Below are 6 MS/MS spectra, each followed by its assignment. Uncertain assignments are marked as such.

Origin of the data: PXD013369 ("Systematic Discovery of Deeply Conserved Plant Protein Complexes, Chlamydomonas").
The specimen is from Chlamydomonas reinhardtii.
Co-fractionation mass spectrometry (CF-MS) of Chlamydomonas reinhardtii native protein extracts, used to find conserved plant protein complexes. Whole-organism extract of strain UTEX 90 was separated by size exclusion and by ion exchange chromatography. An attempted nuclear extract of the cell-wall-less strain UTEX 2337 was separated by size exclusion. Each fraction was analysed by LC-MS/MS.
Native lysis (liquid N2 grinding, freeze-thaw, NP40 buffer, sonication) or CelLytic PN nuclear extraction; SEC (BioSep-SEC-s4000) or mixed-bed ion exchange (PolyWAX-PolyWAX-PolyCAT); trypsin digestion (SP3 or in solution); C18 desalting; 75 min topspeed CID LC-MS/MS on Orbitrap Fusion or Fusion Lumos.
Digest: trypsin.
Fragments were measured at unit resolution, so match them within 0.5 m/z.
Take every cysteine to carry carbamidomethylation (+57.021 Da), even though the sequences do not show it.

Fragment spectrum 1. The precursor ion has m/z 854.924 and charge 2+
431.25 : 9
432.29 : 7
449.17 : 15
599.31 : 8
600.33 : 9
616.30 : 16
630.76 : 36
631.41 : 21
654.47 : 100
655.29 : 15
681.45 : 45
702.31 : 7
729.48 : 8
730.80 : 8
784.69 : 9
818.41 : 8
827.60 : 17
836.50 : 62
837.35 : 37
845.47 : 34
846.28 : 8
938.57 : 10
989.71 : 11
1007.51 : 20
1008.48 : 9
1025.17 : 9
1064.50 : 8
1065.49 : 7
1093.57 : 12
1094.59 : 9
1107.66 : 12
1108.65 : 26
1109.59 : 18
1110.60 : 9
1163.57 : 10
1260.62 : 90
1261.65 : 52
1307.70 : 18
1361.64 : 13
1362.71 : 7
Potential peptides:
* FTVTPGVDFEPSPTSK - 0.90
Fragment ions: 431.25 = b4-H2O; 432.29 = y4; 449.17 = b4; 599.31 = y6-NH3; 616.30 = y6; 630.76 = y12 2+; 681.45 = y13 2+; 702.31 = b7; 730.80 = y14 2+; 845.47 = precursor-H2O 2+; 1007.51 = y9; 1008.48 = y9 iso1; 1093.57 = b10; 1094.59 = b10 iso1; 1163.57 = y11; 1260.62 = y12; 1261.65 = y12 iso1; 1361.64 = y13; 1362.71 = y13 iso1

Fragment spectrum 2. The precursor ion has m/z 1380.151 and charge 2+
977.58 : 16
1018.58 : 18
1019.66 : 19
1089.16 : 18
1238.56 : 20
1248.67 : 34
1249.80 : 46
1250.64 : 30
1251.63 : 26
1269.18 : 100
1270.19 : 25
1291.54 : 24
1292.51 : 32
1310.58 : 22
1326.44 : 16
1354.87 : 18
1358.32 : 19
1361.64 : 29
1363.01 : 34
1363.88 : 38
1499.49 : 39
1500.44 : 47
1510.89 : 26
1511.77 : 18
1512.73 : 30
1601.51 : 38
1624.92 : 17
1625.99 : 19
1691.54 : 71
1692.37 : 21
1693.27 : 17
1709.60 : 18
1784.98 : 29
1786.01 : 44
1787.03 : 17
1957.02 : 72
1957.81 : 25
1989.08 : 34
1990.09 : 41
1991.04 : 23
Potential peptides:
* DAVLMIEGFCDFLTEEQMIEALGK - 0.60
Fragment ions: 1018.58 = y9; 1248.67 = y11; 1361.64 = y12

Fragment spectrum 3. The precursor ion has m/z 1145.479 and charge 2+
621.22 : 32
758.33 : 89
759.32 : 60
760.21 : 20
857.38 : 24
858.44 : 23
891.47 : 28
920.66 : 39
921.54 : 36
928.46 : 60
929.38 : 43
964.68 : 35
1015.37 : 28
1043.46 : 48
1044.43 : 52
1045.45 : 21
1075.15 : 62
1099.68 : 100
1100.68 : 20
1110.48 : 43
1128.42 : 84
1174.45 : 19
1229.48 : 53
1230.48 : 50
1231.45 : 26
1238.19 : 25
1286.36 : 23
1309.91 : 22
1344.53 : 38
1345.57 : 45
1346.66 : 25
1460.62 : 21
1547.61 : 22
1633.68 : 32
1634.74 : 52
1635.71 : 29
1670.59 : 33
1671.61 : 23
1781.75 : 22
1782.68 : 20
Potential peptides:
* GGFTFFSSDDADDAVHCQGTR - 0.99
Fragment ions: 621.22 = y5; 758.33 = y6; 857.38 = y7; 928.46 = y8; 929.38 = y8 iso1; 964.68 = y17 2+; 1015.37 = y18 2+; 1043.46 = y9; 1229.48 = y11; 1230.48 = y11 iso1; 1344.53 = y12; 1633.68 = y15

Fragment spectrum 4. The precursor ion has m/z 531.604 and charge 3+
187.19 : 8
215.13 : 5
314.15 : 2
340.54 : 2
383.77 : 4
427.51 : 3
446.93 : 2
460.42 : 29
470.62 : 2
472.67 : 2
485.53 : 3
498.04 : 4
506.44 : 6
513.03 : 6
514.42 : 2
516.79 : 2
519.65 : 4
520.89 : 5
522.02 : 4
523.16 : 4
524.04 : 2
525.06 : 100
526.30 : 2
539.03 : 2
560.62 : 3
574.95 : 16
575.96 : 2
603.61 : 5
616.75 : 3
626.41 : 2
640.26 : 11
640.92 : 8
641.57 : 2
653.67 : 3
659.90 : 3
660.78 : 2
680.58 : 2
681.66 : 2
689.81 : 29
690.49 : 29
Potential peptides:
* TIVMHANEASHVQR - 0.99
Fragment ions: 187.19 = a2; 215.13 = b2; 460.42 = y12 3+; 506.44 = y9 2+; 574.95 = y10 2+; 640.26 = y11 2+; 689.81 = y12 2+

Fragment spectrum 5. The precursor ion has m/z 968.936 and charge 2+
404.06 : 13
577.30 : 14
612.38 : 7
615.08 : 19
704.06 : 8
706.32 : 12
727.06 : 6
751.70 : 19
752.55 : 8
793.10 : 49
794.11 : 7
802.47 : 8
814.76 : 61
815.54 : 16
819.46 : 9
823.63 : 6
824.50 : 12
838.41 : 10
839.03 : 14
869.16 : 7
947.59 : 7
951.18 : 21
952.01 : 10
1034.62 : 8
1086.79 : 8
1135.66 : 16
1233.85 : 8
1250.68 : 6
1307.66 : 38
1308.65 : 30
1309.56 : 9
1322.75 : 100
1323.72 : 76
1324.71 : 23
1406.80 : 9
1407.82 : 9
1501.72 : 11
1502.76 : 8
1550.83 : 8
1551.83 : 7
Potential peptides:
* GGSGGAGSVGDTSQLEECIR - 0.99
Fragment ions: 577.30 = y4; 612.38 = b9-H2O; 704.06 = y12 2+; 706.32 = y5; 819.46 = y6; 947.59 = y7; 1034.62 = y8; 1135.66 = y9; 1250.68 = y10; 1307.66 = y11; 1308.65 = y11 iso1; 1406.80 = y12; 1407.82 = y12 iso1; 1550.83 = y14; 1551.83 = y14 iso1

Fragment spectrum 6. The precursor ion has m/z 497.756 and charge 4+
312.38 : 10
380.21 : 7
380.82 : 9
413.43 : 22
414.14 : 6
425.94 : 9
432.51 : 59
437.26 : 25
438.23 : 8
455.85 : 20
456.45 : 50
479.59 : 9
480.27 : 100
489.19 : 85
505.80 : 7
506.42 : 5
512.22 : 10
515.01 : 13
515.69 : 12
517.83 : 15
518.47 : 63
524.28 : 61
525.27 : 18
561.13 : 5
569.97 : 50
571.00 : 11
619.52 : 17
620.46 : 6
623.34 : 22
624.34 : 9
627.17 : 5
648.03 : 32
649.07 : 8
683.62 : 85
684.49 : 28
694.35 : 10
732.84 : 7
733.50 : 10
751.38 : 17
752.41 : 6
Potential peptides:
* DKAHLSAMGVQVGAVSFDR - 0.90
Fragment ions: 312.38 = y5 2+; 425.94 = y8 2+; 432.51 = b13 3+; 437.26 = y3; 438.23 = y3 iso1; 456.45 = b9 2+; 505.80 = b10 2+; 524.28 = y4; 525.27 = y4 iso1; 569.97 = b11 2+; 619.52 = b12 2+; 623.34 = y5; 624.34 = y5 iso1; 648.03 = b13 2+; 683.62 = b14 2+; 694.35 = y6; 732.84 = b15 2+; 751.38 = y7; 752.41 = y7 iso1